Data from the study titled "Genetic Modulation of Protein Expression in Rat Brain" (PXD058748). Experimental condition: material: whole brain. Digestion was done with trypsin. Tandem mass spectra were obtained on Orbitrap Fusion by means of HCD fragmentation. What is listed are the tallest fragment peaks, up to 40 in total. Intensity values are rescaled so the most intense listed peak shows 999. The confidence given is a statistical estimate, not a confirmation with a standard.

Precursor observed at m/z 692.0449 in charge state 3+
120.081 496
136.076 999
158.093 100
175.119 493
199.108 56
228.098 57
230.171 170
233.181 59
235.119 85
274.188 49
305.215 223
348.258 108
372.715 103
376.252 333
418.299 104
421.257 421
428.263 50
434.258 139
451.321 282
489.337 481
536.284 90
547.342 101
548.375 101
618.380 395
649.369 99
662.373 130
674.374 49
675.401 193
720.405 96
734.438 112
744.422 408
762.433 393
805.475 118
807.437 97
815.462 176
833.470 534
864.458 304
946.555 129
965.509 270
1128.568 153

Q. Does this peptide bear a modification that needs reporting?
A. Yes. Mods: a TMTpro tag on the N-terminus.

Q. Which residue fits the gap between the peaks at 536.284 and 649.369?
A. The separation is 113.085, consistent with leucine or isoleucine (L/I) at residue mass 113.084.

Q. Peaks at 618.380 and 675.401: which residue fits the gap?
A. The observed gap, 57.021, agrees with the residue mass of glycine (G), 57.021.

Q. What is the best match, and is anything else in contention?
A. (+304.21)-ALEGSALYTGSALDFVR (99%)

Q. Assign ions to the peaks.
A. 136.076 (immonium Y); 833.470 (b6); 120.081 (immonium F); 175.119 (y1); 489.337 (b2); 421.257 (y3); 744.422 (b5-H2O); 618.380 (b3); 762.433 (b5); 376.252 (b1); 864.458 (y8); 965.509 (y9); 305.215 (intact tag); 675.401 (b4); 815.462 (b6-H2O); 1128.568 (y10); 946.555 (b7); 805.475 (a6); 734.438 (a5); 348.258 (a1); 158.093 (y1-NH3); 649.369 (y5); 807.437 (y7); 720.405 (y6); 536.284 (y4); 274.188 (y2)